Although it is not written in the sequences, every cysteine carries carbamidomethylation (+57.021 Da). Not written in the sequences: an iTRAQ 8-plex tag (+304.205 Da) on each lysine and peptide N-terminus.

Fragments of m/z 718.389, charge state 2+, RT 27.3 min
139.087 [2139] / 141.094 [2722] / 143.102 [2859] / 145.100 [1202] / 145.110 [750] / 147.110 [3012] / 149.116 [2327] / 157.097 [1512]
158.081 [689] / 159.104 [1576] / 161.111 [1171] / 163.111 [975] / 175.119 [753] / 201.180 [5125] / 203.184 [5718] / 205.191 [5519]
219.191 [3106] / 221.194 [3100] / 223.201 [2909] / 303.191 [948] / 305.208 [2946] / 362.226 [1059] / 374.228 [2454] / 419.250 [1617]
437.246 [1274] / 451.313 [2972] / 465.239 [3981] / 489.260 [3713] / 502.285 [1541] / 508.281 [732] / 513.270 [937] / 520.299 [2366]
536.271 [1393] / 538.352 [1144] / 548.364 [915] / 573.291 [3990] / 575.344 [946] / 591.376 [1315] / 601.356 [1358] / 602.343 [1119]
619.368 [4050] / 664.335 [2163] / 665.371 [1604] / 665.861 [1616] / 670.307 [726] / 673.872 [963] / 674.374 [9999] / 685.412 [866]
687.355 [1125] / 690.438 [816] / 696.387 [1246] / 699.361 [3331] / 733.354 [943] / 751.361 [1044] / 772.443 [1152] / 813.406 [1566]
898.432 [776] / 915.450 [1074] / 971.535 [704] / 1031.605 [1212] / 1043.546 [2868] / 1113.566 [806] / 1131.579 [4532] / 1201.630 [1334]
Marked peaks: y1 +K = 451.313 | y2 +S = 538.352 | y3 +F = 685.412 | y4 +S = 772.443 | y6 +AQ = 971.535 | b1 +C = 465.239 | b2 +A = 536.271 | b3 +Q = 664.335 | b4 +S = 751.361 | b5 +F = 898.432 | b4-H2O = 733.354 | a1 = 437.246 | a2 = 508.281 | intact tag = 305.208
Assignment: CAQSFSK
Assignment confidence: fairly confident, 85%
Close rivals: none in contention
Intensity explained: 17% | Peptide ends: one end was not made by the enzyme | Residues the ladder does not order: none

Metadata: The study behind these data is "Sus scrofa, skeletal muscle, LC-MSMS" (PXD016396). The sample was sourced from Sus scrofa domesticus. Recorded for this sample: run type: fraction series; strain: Duroc x Landrace x Large White crossbred; material: longissimus dorsi skeletal muscle; multiplexed diets: control (1.31% lysine), lysine deficiency (0.83% lysine), lysine rescue, pooled reference; fraction: 14. The proteins had been digested by trypsin. Acquired on Orbitrap Fusion with HCD.